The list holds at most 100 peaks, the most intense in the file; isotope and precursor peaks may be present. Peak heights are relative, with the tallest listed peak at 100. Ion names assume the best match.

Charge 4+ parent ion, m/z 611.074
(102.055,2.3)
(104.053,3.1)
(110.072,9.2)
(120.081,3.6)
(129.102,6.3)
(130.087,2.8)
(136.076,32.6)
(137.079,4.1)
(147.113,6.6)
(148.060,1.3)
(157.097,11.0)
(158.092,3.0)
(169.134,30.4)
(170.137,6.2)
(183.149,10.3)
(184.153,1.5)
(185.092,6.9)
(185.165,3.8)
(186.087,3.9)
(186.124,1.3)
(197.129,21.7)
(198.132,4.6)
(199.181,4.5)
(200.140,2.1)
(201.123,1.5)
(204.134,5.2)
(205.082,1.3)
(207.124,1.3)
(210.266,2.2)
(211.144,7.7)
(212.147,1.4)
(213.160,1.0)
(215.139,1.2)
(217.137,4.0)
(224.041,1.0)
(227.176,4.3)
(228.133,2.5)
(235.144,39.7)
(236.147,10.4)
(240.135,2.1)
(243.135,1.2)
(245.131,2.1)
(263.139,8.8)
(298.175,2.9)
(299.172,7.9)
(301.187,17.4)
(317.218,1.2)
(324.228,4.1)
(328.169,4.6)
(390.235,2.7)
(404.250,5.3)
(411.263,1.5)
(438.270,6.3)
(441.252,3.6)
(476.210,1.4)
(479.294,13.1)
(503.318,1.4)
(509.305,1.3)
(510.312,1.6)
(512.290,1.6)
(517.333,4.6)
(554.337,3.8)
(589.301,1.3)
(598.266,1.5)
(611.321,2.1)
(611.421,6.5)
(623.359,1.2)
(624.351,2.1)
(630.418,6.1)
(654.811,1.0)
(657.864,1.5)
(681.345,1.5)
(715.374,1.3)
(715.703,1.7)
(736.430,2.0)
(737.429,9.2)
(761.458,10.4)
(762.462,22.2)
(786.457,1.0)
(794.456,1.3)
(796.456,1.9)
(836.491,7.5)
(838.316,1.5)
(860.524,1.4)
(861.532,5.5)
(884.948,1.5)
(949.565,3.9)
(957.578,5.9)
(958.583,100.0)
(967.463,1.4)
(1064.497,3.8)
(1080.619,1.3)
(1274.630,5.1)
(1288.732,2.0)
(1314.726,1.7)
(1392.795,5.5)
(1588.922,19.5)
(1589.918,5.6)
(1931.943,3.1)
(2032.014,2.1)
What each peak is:
147.11,y1 +K
390.24,y4 +GSV
503.32,y5 +L
737.43,y7 +SF
836.49,y8 +V
949.57,y9 +I
1080.62,y10 +M
1314.73,y12 +PH
657.86,y12^2
884.95,y16^2
1931.94,y17 +Y
715.37,y19^3 +LV
185.09,b2 +SP
298.18,b3 +I
411.26,b4 +L
681.35,b12^2
129.10,y1-18
130.09,y1-17
157.10,a2
324.23,internal PIL
102.06,immonium E
104.05,immonium M
110.07,immonium H
120.08,immonium F
136.08,immonium Y
137.08,immonium Y iso1
715.70,y19^3 iso1
Proposed sequence: SPILVYGHMEPHMIVSFLGSVK
Chance of being right: 99%
Also possible: none close
PTMs: none | Elemental formula: C113H177N27O29S2 | Monoisotopic mass: 2440.2647 Da | Bond coverage: 13 of 21 | Species: Bacillus subtilis | Precursor neutral mass: 2440.267 Da | Order not fixed by the main ion series: S1-P2, G7-E10, P11-H12, S16-F17, G19-V21

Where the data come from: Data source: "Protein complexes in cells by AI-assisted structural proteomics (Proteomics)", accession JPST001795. Source species: Bacillus subtilis subsp. subtilis str. 168. In-cell crosslinking mass spectrometry (DSSO crosslinker) and co-fractionation mass spectrometry were combined to identify protein–protein interactions in Bacillus subtilis 168. The interactions were then modelled with AlphaFold-Multimer. A whole-cell label-free proteome of untreated cells was used to estimate protein abundance. Recorded for this sample: strain: 168. Enzymatic digestion was performed using trypsin. For these measurements the instrument was Q Exactive.